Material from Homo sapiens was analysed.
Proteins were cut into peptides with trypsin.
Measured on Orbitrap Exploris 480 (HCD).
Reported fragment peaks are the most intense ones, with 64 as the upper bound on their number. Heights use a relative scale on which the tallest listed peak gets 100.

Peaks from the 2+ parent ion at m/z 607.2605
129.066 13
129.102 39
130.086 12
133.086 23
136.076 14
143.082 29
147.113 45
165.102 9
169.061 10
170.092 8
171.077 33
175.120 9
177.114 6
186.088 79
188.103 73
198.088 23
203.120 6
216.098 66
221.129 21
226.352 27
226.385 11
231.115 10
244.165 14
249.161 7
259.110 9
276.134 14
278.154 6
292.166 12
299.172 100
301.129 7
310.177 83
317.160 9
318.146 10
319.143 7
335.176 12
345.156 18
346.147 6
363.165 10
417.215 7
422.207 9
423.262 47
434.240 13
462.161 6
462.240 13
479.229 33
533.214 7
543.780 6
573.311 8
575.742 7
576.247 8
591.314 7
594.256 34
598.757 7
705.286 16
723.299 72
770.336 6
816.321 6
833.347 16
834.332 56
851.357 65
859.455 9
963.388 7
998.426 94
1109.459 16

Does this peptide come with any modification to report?
Negative.

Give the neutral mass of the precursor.
It is 1212.506 Da, since (m/z − 1.00728) × 2 gives that value.

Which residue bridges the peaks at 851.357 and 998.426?
The gap equals 147.069 and corresponds to phenylalanine (F), which has a residue mass of 147.068.

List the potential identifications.
NTFQEDGSGMK
Conf.: near certain

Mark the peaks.
* 998.426 = y9
* 188.103 = a2
* 723.299 = y7
* 216.098 = b2
* 851.357 = y8
* 834.332 = y8-NH3
* 147.113 = y1
* 129.102 = y1-H2O
* 594.256 = y6
* 479.229 = y5
* 198.088 = b2-H2O
* 345.156 = b3-H2O
* 833.347 = y8-H2O
* 705.286 = y7-H2O
* 276.134 = internal FQ
* 335.176 = y3
* 130.086 = y1-NH3
* 231.115 = y5-H2O++
* 318.146 = y3-NH3
* 363.165 = b3
* 422.207 = y4
* 576.247 = y6-H2O
* 278.154 = y2

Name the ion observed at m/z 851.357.
The signal at m/z 851.357 corresponds to y8, namely the last 8 residues (QEDGSGMK), charge 1+.

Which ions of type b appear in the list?
b2 and b3.